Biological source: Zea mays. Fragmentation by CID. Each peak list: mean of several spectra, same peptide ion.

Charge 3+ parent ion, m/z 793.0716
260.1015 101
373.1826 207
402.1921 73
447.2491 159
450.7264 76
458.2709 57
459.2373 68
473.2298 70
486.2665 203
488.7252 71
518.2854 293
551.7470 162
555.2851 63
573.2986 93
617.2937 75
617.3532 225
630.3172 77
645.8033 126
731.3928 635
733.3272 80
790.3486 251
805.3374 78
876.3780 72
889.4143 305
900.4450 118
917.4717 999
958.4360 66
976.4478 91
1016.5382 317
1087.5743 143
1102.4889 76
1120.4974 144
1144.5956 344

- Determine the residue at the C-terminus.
  Lysine, i.e. K.

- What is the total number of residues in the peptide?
  23 residues.

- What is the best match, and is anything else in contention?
  VC(cam)LLSC(cam)GVSSGLGAVWNVANVSK (confident)

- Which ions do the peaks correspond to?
  y8 (917.47); y7 (731.39); y11 (1144.60); y9 (1016.54); b8 (889.41); y5 (518.29); b7 (790.35); y6 (617.35); b3 (373.18); b4 (486.27); y4 (447.25); b11 (1120.50); y10 (1087.57); y8-NH3 (900.45); b2 (260.10); b5 (573.30); b9 (976.45); b6 (733.33); b11-H2O (1102.49); y8-NH3²⁺ (450.73); y8²⁺ (459.24); b9-H2O (958.44); b5-H2O (555.29); a4 (458.27)

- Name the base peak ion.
  Peak at m/z 917.4717, assigned y8: the last 8 residues (WNVANVSK), charge 1+.

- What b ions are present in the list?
  b2, b3, b4, b5, b6, b7, b8, b9 and b11.